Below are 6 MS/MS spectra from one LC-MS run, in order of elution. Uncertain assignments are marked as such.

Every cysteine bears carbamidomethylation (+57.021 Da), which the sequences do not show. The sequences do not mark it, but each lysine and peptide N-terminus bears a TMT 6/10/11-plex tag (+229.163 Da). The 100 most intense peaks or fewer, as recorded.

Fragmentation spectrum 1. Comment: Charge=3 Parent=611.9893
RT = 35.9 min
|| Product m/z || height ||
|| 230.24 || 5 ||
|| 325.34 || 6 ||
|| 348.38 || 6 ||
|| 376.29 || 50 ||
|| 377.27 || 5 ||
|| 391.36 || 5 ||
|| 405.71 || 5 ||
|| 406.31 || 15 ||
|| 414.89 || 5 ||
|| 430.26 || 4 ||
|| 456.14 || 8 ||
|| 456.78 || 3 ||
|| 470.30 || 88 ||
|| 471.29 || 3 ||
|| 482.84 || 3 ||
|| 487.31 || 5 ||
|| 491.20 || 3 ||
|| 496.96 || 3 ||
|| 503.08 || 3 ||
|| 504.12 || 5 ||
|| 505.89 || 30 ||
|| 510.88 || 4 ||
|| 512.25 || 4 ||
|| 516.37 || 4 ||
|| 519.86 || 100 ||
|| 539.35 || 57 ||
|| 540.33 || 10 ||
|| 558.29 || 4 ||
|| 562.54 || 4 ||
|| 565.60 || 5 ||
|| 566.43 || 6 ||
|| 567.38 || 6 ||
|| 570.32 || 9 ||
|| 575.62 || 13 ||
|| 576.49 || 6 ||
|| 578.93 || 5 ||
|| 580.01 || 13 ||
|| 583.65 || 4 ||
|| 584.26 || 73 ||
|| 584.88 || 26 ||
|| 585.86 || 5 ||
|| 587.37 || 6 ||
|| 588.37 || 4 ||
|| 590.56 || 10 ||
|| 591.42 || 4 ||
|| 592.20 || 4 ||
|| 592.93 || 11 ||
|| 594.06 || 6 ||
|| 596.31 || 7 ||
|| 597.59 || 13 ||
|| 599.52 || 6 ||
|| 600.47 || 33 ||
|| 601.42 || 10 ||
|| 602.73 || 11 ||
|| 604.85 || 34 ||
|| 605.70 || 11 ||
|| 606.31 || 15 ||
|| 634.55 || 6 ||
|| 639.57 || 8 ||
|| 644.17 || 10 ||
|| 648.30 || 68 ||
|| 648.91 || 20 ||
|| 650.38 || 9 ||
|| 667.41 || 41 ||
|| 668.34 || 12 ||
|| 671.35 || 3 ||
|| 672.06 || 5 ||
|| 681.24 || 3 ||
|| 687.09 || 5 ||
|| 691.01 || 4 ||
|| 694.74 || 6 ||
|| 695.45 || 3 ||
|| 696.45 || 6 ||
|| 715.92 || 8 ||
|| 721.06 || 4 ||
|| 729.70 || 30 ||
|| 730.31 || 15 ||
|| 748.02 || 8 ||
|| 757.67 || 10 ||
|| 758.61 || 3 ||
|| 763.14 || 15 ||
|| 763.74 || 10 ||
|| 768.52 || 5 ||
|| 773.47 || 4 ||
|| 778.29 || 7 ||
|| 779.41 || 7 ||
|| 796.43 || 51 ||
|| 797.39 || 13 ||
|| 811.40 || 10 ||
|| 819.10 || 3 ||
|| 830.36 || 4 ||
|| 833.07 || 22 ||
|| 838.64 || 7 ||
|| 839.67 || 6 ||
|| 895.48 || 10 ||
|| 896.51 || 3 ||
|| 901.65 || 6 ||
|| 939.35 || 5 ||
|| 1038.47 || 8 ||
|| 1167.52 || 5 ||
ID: AQ(deam)HEDQVEQYK, 95%
Interpreted peaks:
y1: 376.29
y1 isotope: 377.27
b5++: 406.31
b2: 430.26
b6++: 470.30
b7++: 519.86
y2: 539.35
y2 isotope: 540.33
b3: 567.38
b8++: 584.26
parent-H2O+++: 606.31
b9++: 648.30
y3-NH3: 650.38
y3: 667.41
y3 isotope: 668.34
b4: 696.45
b10++: 729.70
y4: 796.43
y4 isotope: 797.39
b5: 811.40
y5: 895.48
y5 isotope: 896.51
b6: 939.35
b7: 1038.47
b8: 1167.52

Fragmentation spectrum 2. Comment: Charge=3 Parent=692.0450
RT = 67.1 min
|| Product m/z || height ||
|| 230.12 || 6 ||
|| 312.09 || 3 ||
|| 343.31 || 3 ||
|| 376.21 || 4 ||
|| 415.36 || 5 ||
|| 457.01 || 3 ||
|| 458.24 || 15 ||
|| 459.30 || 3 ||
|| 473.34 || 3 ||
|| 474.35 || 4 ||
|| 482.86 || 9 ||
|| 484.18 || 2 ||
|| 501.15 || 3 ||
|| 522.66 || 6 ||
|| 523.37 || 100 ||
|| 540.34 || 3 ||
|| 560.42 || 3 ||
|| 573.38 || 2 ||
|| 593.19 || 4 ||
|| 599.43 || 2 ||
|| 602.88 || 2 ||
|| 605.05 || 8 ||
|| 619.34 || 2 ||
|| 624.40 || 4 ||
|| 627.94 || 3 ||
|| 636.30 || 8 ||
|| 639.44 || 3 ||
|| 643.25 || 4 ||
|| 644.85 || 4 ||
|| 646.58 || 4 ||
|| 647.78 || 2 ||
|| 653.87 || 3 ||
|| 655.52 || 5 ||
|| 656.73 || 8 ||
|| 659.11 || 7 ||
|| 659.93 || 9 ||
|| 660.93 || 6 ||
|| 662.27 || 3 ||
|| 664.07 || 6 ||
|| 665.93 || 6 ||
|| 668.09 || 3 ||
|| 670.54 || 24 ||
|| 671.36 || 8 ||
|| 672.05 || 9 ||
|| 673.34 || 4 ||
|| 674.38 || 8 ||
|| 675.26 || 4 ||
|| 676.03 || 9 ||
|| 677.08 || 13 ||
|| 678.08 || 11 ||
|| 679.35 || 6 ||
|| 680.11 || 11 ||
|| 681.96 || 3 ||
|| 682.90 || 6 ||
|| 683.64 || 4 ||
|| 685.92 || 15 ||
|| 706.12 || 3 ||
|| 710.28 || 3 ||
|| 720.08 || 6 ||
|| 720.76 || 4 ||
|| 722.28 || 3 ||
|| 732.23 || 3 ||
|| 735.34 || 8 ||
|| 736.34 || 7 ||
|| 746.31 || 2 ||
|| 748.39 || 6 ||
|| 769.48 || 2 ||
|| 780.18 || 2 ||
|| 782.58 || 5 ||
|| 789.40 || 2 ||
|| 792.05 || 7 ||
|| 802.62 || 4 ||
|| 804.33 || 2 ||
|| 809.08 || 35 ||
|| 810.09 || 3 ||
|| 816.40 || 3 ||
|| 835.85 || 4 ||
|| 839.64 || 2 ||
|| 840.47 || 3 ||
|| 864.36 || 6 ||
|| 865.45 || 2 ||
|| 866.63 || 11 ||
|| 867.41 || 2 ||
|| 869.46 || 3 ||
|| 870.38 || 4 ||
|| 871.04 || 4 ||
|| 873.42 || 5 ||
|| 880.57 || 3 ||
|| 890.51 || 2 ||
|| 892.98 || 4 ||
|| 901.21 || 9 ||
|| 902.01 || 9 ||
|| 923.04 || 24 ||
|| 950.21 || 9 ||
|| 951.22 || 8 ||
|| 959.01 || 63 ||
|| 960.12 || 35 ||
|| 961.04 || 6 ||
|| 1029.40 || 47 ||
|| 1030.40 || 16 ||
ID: no confident match

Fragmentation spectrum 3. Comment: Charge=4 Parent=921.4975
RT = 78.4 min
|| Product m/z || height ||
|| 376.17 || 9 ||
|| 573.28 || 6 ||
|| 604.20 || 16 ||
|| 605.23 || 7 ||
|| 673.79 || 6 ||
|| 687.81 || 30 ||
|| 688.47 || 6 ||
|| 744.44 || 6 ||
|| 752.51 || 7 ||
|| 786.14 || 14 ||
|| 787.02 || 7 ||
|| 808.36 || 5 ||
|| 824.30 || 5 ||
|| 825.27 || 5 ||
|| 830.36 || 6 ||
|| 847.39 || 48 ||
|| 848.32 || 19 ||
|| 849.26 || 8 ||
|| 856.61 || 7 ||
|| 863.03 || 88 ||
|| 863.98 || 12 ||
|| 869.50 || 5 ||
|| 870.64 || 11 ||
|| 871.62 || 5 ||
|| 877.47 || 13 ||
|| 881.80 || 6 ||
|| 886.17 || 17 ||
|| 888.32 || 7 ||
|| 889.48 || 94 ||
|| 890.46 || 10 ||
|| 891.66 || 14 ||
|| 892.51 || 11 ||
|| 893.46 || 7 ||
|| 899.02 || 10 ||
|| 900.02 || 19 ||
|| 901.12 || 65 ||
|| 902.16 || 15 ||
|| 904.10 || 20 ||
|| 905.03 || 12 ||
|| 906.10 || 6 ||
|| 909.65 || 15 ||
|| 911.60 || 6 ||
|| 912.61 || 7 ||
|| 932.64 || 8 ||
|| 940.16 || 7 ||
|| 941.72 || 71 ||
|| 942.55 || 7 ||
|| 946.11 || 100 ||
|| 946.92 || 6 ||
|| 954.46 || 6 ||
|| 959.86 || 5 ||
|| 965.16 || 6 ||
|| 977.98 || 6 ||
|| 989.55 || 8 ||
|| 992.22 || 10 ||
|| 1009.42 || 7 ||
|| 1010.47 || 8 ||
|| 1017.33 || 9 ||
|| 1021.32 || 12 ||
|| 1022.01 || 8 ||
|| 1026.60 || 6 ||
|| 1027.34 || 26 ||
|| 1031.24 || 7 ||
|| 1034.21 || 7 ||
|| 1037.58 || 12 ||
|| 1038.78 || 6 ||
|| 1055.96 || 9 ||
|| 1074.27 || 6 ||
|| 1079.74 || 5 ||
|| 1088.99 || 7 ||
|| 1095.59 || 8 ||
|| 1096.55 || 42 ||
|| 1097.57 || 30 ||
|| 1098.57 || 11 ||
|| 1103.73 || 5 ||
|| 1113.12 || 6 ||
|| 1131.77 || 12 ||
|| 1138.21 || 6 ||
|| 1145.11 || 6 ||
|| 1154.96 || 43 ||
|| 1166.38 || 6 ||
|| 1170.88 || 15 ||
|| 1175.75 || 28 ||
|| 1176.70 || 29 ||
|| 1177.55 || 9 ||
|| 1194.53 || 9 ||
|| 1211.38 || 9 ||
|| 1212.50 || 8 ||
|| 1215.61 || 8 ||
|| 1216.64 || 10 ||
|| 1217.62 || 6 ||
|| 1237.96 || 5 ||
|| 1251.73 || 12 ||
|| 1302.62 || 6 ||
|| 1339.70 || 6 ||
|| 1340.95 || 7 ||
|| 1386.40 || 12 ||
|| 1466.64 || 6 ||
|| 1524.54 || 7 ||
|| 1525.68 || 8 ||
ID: GMADQDGLKPTIDKPSEDSPPLEMLGPR isolated at M+1, 45% or something unlisted, 55%
Interpreted peaks:
y5: 573.28
b4: 604.20
b4 isotope: 605.23
b9++: 687.81
b6-NH3: 830.36
b6: 847.39
b6 isotope: 848.32
b18+++: 863.03
y20+++: 889.48
b13++: 901.12
y8: 912.61
y15++: 941.72
y22+++: 946.11
y9: 1009.42
b8: 1017.33
y17++: 1055.96
y10: 1096.55
y10 isotope: 1097.57
y19++: 1154.96
y11-NH3: 1194.53
y11: 1211.38
y11 isotope: 1212.50
y14: 1524.54
y14 isotope: 1525.68

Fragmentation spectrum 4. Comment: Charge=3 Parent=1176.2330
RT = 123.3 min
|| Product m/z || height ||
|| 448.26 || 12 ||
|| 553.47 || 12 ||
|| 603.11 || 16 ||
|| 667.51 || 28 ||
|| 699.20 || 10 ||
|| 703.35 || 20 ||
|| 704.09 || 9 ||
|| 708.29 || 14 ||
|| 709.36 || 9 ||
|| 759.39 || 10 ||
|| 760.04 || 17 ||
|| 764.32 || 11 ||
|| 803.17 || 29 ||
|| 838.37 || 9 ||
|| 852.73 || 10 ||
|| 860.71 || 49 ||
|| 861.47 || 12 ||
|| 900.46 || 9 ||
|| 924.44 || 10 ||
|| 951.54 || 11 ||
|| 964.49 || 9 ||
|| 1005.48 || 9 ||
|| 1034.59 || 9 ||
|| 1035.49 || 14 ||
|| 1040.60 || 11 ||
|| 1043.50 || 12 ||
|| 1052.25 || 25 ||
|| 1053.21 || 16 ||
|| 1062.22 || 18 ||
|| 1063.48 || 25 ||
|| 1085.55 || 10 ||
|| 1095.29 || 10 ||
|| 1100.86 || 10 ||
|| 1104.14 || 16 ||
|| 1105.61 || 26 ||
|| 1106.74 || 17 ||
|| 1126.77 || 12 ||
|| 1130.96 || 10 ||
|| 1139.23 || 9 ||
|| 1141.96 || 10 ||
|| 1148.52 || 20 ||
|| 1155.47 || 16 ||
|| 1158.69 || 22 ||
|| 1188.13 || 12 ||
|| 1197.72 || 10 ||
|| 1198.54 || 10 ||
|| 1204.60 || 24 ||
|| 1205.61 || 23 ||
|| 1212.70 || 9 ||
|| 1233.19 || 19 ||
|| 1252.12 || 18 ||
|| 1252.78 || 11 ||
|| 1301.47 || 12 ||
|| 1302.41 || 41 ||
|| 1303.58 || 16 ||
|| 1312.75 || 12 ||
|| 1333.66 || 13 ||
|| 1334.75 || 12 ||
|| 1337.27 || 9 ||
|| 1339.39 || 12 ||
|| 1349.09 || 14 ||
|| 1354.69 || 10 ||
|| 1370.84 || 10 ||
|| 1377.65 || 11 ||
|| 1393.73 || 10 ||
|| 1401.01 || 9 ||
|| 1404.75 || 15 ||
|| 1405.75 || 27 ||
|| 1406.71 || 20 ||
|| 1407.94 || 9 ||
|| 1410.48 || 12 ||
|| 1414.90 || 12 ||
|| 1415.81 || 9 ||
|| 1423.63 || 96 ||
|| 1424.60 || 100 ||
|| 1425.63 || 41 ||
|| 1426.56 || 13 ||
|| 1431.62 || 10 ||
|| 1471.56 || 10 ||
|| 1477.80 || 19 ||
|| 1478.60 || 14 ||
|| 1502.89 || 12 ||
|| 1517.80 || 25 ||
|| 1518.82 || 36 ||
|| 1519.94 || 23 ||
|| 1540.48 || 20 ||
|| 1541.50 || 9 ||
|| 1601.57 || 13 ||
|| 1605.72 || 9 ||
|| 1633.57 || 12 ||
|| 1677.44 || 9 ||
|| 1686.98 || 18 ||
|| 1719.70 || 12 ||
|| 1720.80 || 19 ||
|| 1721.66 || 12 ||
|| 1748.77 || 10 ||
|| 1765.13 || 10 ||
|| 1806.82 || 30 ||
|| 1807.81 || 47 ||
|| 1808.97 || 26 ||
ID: FTEQVEAAVEALSSDPAQPMDENEFIDASR isolated at M+1, 75% or FTEQVEAAVEALSSDPAQ(deam)PMDENEFIDASR, 5% or something unlisted, 20%
Interpreted peaks for the first candidate:
y4: 448.26
y6: 708.29
y15++: 860.71
y8: 951.54
b7: 1034.59
b18++: 1052.25
y9-NH3: 1063.48
b8: 1105.61
b8 isotope: 1106.74
b9: 1204.60
b10: 1333.66
b10 isotope: 1334.75
b11: 1404.75
y12: 1423.63
y12 isotope: 1424.60
b12: 1517.80
y14-NH3: 1605.72
y15: 1719.70
b15: 1806.82

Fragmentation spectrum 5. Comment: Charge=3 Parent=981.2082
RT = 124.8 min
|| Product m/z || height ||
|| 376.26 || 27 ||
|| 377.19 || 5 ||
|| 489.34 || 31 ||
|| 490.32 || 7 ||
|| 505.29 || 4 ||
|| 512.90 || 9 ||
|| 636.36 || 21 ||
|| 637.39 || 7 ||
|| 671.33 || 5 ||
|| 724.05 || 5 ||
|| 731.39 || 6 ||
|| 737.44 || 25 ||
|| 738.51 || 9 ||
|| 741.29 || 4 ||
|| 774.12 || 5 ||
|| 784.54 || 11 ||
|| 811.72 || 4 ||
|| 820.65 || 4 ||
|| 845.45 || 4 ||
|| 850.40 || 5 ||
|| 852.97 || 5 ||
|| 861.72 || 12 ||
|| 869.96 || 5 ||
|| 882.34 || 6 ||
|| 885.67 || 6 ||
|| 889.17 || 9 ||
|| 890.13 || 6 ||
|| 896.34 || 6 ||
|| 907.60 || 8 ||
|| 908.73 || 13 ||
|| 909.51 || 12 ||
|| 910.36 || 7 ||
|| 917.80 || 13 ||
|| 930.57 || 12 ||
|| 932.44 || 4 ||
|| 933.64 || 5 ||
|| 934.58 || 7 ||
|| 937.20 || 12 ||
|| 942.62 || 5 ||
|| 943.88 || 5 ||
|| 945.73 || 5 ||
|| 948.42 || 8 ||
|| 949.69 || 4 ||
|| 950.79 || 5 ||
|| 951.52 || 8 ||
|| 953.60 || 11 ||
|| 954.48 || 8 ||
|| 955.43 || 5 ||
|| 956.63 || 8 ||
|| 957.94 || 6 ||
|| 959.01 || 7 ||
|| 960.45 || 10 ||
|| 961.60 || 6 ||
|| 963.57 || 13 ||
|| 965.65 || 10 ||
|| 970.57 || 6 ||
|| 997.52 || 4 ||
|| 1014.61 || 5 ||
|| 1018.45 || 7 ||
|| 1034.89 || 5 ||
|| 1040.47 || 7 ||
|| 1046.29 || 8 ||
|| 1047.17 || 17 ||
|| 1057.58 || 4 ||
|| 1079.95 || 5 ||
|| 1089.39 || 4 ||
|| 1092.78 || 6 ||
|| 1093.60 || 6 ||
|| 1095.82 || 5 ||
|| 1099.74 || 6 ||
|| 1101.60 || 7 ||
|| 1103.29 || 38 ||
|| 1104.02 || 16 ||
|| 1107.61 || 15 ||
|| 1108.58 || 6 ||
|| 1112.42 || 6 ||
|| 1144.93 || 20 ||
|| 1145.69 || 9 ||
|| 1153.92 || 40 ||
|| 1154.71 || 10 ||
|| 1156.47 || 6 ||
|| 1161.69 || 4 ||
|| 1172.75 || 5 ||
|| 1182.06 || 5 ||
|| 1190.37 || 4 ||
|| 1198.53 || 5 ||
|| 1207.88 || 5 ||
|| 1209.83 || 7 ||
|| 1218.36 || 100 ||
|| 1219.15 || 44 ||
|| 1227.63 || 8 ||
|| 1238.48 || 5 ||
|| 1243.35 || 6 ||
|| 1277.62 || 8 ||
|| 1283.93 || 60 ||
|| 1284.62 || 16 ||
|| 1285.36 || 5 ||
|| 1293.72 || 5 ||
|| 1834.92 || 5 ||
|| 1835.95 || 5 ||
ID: GTVLALTENN(deam)FDDTIAEGITFIK, 50% or GTVLALTEN(deam)NFDDTIAEGITFIK, 45%
Interpreted peaks for the first candidate:
y1: 376.26
y1 isotope: 377.19
y2: 489.34
y2 isotope: 490.32
y3: 636.36
y3 isotope: 637.39
b5: 671.33
y4: 737.44
y4 isotope: 738.51
b6: 784.54
b14++: 861.72
b7: 885.67
y6: 907.60
b15++: 917.80
b16++: 953.60
b8: 1014.61
b18++: 1046.29
b19++: 1103.29
y8: 1107.61
y8 isotope: 1108.58
b20++: 1153.92
b21-H2O++: 1218.36
y21++: 1277.62
b22++: 1283.93
b15: 1834.92
b15 isotope: 1835.95

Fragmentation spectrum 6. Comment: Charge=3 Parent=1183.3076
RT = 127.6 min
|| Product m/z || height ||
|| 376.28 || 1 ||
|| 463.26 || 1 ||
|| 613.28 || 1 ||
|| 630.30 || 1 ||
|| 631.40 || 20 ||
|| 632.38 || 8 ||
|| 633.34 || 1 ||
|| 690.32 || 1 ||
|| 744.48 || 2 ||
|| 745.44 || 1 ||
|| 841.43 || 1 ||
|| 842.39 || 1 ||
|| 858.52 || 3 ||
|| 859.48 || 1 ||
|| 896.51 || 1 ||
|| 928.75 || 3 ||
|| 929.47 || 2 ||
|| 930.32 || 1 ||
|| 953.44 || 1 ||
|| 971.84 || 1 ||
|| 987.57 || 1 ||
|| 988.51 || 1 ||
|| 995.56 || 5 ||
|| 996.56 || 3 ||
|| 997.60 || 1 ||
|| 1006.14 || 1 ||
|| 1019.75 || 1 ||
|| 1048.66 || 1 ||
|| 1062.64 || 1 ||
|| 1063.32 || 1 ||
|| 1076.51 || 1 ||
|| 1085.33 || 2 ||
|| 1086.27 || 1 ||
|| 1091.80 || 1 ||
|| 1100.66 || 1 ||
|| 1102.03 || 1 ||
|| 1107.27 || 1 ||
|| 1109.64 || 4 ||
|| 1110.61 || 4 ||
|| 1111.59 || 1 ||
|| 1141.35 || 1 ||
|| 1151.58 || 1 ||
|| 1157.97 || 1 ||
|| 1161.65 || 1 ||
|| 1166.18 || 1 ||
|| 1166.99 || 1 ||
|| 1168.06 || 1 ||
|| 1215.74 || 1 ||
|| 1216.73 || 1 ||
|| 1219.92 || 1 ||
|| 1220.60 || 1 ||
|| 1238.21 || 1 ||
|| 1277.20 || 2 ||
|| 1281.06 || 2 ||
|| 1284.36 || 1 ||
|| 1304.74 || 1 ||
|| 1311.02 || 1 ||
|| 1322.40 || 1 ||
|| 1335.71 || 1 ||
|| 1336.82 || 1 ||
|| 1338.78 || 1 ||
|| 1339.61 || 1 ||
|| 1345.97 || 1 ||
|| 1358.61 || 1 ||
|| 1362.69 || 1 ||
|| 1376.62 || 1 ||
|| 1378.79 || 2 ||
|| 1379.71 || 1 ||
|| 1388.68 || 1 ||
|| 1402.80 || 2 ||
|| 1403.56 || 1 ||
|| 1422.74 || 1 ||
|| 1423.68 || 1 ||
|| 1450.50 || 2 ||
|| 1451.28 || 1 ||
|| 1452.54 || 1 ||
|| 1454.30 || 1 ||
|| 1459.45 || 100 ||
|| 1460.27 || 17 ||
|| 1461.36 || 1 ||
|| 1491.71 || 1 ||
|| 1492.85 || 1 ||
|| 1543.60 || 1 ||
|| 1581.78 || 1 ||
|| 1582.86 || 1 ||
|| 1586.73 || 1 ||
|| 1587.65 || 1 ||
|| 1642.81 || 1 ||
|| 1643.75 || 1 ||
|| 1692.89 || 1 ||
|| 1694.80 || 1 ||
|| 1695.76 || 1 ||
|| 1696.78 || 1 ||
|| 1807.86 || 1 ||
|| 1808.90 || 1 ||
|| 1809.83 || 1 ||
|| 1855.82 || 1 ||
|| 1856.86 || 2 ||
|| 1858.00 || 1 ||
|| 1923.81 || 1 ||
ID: VYGSFLVN(deam)PESGYNVSLLYDLENLPASK, 75% or VYGSFLVNPESGYN(deam)VSLLYDLENLPASK, 5% or something unlisted, 20%
Interpreted peaks for the first candidate:
y4: 631.40
y4 isotope: 632.38
y6: 858.52
y6 isotope: 859.48
b15++: 928.75
b7: 995.56
b7 isotope: 996.56
b8: 1110.61
b8 isotope: 1111.59
y21++: 1277.20
y10: 1378.79
y10 isotope: 1379.71
b24-H2O++: 1450.50
b24++: 1459.45

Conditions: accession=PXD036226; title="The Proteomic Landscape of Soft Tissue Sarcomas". Species of origin: Homo sapiens. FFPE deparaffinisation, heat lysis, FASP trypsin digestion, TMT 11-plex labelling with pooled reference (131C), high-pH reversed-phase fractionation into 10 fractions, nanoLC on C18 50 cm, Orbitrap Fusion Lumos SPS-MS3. Sample conditions: material: formalin-fixed paraffin-embedded tumour tissue; clinical group: soft tissue sarcoma; mixed: 10 sarcoma patient samples plus pooled reference; fraction: high-pH fraction 05. Protein digestion was performed with trypsin. Acquisition: CID on Orbitrap Fusion Lumos. Fragment m/z values are accurate only to about 0.5.